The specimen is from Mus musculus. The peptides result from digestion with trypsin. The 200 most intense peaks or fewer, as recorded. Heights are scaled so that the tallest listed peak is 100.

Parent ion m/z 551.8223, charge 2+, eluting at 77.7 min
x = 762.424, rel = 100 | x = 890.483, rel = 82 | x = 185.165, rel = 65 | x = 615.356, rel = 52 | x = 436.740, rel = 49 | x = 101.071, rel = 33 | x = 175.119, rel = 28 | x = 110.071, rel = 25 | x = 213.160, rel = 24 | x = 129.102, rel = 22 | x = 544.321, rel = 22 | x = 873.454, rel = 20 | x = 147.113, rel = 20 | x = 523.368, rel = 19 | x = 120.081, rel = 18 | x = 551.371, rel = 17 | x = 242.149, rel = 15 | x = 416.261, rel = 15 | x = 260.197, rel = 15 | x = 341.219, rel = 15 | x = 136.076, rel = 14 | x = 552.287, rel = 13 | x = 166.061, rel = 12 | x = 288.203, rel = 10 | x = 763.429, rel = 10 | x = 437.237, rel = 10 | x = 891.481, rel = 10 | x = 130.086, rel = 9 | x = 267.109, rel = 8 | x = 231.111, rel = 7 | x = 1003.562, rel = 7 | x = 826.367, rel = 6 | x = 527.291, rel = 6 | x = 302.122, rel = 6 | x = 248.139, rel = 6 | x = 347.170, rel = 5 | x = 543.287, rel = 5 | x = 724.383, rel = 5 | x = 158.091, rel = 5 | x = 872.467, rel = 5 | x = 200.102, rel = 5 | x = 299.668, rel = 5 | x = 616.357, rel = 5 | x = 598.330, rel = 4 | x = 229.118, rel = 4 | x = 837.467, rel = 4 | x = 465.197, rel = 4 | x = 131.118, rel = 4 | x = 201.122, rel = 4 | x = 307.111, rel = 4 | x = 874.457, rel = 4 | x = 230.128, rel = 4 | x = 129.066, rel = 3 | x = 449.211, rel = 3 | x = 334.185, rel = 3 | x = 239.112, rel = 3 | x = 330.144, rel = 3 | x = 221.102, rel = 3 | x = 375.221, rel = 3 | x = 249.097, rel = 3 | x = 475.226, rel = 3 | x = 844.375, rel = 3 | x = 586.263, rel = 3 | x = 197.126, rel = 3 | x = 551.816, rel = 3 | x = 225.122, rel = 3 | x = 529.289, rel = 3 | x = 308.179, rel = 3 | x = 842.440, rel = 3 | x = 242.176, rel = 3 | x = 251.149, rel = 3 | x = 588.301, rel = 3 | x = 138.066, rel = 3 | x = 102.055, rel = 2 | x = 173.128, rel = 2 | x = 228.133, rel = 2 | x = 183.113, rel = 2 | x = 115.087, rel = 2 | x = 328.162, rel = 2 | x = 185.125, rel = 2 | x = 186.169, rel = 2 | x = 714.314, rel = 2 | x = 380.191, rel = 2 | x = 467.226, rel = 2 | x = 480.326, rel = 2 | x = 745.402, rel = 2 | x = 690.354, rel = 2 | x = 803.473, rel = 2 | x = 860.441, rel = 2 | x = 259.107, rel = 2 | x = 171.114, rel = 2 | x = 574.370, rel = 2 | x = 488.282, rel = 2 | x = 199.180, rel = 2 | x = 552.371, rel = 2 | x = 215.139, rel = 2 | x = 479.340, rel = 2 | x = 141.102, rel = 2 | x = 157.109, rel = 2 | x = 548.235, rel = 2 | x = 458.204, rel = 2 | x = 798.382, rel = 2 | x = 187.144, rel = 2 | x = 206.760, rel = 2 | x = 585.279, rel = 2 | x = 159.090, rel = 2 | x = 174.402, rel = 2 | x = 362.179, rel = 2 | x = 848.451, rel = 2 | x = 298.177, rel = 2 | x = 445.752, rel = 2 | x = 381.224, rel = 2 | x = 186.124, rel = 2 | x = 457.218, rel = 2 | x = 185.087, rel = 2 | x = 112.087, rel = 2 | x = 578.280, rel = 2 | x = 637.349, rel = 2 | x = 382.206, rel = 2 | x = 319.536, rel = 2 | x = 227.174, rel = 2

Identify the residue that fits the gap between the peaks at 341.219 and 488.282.
Subtraction gives 147.063, which matches the residue mass of phenylalanine (F) (147.068).

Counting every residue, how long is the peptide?
9 residues in total.

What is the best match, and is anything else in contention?
* VLQFAQQIR (99%)

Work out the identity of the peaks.
101.071 imm. Q, 112.087 imm. R-NH3, 120.081 imm. F, 157.109 y1-H2O, 158.091 y1-NH3, 175.119 y1, 185.165 a2, 186.169 a2 isotope, 200.102 AQ internal, 213.160 b2, 242.149 LQ internal, 288.203 y2, 299.668 y5-NH3++, 308.179 y5++, 328.162 AQQ internal, 341.219 b3, 347.170 QFA internal, 416.261 y3, 475.226 QFAQ internal, 488.282 b4, 527.291 y4-NH3, 544.321 y4, 598.330 y5-NH3, 615.356 y5, 616.357 y5 isotope, 745.402 y6-NH3, 762.424 y6, 763.429 y6 isotope, 873.454 y7-NH3, 874.457 y7-NH3 isotope, 890.483 y7, 891.481 y7 isotope, 1003.562 y8

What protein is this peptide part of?
Myogenesis-regulating glycosidase (Myorg, Q69ZQ1), residues 332 to 340.

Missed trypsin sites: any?
Zero.

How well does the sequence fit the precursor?
Since the calculated m/z is 551.8220, the error works out to +0.5 ppm.